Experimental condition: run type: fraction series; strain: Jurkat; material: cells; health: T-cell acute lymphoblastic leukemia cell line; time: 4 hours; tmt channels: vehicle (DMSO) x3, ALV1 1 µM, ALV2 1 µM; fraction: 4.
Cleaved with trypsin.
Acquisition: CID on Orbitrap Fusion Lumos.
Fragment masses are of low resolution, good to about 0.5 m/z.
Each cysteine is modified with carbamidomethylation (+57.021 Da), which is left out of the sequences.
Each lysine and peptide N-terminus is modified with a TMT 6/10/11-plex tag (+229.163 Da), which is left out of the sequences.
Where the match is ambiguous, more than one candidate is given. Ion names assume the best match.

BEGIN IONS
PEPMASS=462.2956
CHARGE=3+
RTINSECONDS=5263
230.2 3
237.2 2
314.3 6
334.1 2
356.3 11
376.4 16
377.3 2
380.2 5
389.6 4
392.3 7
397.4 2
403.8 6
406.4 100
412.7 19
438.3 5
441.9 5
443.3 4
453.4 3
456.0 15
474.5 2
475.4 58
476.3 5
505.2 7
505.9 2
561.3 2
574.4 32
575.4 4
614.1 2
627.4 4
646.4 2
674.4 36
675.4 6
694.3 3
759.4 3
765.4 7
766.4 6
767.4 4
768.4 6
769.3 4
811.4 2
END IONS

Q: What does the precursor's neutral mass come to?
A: In daltons, 1383.865, from (m/z − 1.00728) × 3.

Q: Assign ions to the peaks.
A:
376.4	y1 +K
475.4	y2 +V
574.4	y3 +V
356.3	y4 2+ +H
412.7	y5 2+ +L
561.3	b3 +FPS
674.4	b4 +L
811.4	b5 +H
406.4	b5 2+
456.0	b6 2+ +V
476.3	y2 M+1
575.4	y3 M+1
675.4	b4 M+1

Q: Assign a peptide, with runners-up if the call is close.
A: FPSLHVVK - confident

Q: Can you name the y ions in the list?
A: y1, y2, y3, y4 and y5.